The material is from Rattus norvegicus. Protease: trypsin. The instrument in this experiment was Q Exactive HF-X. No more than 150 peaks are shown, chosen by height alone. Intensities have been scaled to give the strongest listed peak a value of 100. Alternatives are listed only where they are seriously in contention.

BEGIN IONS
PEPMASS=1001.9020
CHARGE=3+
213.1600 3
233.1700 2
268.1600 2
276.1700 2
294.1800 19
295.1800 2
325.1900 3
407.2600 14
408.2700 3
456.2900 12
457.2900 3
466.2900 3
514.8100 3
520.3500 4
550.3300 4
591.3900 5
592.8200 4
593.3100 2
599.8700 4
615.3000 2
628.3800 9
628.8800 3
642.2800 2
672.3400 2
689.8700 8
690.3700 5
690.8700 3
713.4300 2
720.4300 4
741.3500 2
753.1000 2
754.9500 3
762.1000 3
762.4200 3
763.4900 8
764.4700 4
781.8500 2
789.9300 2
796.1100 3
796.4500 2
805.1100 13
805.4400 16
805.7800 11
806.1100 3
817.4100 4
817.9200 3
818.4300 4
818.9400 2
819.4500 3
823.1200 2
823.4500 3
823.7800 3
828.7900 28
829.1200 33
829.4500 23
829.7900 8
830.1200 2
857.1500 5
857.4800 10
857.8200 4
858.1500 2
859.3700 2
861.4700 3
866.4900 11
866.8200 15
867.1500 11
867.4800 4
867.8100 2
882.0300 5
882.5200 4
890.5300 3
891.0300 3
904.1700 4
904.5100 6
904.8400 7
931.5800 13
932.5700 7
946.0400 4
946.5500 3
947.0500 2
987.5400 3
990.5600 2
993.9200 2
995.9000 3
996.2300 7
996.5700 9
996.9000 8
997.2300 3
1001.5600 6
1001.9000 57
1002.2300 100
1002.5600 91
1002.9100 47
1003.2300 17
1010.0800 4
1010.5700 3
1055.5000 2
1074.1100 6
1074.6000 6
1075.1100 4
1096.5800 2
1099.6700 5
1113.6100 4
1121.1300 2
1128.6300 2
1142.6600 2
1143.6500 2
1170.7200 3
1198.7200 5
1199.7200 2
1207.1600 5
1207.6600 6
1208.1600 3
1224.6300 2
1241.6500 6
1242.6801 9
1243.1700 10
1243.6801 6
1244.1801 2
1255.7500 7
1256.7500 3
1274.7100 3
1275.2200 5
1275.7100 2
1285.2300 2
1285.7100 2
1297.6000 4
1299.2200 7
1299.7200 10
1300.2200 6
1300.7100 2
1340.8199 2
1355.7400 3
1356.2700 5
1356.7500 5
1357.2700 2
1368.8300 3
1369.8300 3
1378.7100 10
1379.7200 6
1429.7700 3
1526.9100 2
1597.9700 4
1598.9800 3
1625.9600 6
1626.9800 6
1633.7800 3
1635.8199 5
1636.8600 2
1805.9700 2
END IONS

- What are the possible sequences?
  LVSRPPLPAPAVGIGTVHQQQHEAILFK 99%

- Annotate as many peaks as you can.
  b2 213.1600
y2-H2O 276.1700
y2 294.1800
y2 iso1 295.1800
internal PAVG 325.1900
y3 407.2600
b4 456.2900
b4 iso1 457.2900
b9²⁺ 466.2900
b10²⁺ 514.8100
y4 520.3500
b11²⁺ 550.3300
y5 591.3900
b12²⁺ 599.8700
b13²⁺ 628.3800
b13²⁺ iso1 628.8800
y11²⁺ 689.8700
y11²⁺ iso1 690.3700
y11²⁺ iso2 690.8700
b15²⁺ 713.4300
y6 720.4300
b16-H2O²⁺ 754.9500
b7 763.4900
y13²⁺ 789.9300
y14²⁺ 818.4300
y7 857.4800
b18²⁺ 882.0300
b9 931.5800
b19²⁺ 946.0400
b19²⁺ iso1 946.5500
b19²⁺ iso2 947.0500
p-H2O³⁺ 995.9000
p-NH3³⁺ 996.2300
p-NH3³⁺ iso1 996.5700
p-NH3³⁺ iso2 996.9000
p-NH3³⁺ iso3 997.2300
p³⁺ 1001.9000
p³⁺ iso1 1002.2300
p³⁺ iso2 1002.5600
b20²⁺ 1010.0800
b21²⁺ 1074.1100
y9-NH3 1096.5800
b11 1099.6700
y9 1113.6100
y21²⁺ 1121.1300
b22²⁺ 1142.6600
b12 1198.7200
b12 iso1 1199.7200
b23²⁺ 1207.1600
b23²⁺ iso1 1207.6600
b23²⁺ iso2 1208.1600
y10-NH3 1224.6300
y10 1241.6500
b24²⁺ 1242.6801
b13 1255.7500
b13 iso1 1256.7500
y24²⁺ 1274.7100
y24²⁺ iso1 1275.2200
b25²⁺ 1299.2200
b25²⁺ iso1 1299.7200
b25²⁺ iso2 1300.2200
b26²⁺ 1355.7400
b14 1368.8300
b14 iso1 1369.8300
y11 1378.7100
y11 iso1 1379.7200
b16 1526.9100
b17 1625.9600
y16 1805.9700

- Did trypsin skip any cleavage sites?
  Missed sites: 0.

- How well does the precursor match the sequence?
  Taking 1001.9012 as the calculated m/z, the error equals +0.8 ppm.